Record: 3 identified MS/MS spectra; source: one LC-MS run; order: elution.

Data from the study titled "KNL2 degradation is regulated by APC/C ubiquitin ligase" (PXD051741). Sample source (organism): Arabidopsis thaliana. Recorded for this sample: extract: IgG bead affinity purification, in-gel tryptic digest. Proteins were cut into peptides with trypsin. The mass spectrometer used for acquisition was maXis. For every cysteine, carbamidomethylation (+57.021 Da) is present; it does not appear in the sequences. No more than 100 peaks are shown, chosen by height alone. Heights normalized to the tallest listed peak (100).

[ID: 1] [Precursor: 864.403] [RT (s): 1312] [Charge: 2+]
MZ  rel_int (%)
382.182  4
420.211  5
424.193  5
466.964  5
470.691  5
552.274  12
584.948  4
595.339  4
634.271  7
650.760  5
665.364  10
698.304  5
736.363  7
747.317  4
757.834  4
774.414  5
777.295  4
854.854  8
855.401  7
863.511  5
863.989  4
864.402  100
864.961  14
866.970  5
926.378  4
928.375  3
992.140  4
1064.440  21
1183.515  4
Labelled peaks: y5+ = 634.271, y7+ = 926.378, b5+ = 552.274, b6+ = 665.364, prec-H2O++ = 855.401, prec++ = 864.402
Call: TAIEHIHYEDENTR
Match confidence: probable

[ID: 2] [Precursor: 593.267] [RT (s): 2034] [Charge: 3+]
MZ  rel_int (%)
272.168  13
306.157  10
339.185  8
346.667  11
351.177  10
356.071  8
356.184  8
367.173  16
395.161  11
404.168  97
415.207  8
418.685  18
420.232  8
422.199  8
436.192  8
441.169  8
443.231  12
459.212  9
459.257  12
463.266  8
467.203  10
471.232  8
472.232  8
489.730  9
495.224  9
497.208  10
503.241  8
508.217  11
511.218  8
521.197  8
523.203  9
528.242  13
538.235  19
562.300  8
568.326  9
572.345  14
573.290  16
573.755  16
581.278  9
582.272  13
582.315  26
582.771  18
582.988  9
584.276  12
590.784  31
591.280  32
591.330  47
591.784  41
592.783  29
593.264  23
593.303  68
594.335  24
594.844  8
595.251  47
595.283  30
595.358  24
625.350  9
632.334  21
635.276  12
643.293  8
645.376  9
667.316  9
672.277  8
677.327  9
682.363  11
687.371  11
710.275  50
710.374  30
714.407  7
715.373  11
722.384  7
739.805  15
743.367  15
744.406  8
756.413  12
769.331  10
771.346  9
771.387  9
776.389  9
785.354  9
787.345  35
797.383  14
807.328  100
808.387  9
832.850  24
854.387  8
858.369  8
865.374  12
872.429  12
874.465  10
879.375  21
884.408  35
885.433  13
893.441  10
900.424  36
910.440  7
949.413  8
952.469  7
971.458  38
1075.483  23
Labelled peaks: y4+ = 508.217, y5+ = 595.251, y6+ = 710.275, y7+ = 807.328, y7++ = 404.168, y9+ = 949.413, y14++ = 739.805, y16++ = 832.850, b9+ = 900.424, b10+ = 971.458, y7-H2O++ = 395.161, a9+ = 872.429, prec+++ = 593.264, internal VGGH = 351.177
Call: LSVGGHDYAAPDSSMDR
Match confidence: confident

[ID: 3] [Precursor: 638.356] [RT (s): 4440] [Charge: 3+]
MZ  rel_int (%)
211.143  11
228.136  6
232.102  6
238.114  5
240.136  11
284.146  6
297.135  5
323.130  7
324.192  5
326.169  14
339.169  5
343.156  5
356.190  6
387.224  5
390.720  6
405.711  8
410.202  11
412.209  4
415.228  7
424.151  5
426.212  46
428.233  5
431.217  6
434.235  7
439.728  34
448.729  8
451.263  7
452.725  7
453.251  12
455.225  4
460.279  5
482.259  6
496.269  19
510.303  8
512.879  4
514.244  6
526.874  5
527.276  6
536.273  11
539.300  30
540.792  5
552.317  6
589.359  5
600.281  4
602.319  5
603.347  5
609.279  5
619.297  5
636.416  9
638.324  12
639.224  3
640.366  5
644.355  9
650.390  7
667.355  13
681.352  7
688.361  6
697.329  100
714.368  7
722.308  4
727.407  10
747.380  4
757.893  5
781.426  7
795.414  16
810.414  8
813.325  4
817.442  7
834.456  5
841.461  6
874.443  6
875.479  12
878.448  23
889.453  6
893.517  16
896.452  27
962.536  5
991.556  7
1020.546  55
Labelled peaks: y4+ = 600.281, y5+ = 697.329, y6+ = 810.414, y6++ = 405.711, y8+ = 1020.546, b2+ = 228.136, b3+ = 356.190, b4+ = 453.251, b5+ = 552.317, b6+ = 681.352, b8+ = 893.517, y14-H2O++ = 834.456, b3-NH3+ = 339.169, internal PVE = 326.169
Call: NLQPVEVLPLLPYFDR
Match confidence: confident